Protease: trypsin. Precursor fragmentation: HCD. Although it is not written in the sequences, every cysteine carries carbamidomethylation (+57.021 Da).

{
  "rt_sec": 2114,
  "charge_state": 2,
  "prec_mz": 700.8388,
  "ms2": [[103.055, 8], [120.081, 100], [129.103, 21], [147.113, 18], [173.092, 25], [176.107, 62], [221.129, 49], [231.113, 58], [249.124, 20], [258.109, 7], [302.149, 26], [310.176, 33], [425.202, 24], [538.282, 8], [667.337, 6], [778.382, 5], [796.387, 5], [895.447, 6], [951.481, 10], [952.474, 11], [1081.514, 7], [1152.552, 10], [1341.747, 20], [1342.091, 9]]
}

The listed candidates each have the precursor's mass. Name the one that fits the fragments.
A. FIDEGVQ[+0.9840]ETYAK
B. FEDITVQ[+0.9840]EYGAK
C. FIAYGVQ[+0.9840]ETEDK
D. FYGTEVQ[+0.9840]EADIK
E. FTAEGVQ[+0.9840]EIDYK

FTAEGVQ[+0.9840]EIDYK, candidate E. A count of matched b and y ions gives 1 for A, 1 for B, 2 for C, 1 for D and 11 for E.

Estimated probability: 99%
Fragment ions: 120.081: Imm-F; 129.103: y1-H2O; 147.113: y1; 173.092: internal-TA; 221.129: a2; 231.113: b2-H2O; 249.124: b2; 258.109: internal-AEG; 302.149: b3-H2O; 310.176: y2; 425.202: y3; 538.282: y4; 667.337: y5; 778.382: y6-H2O; 796.387: y6; 895.447: y7; 952.474: y8; 1081.514: y9; 1152.552: y10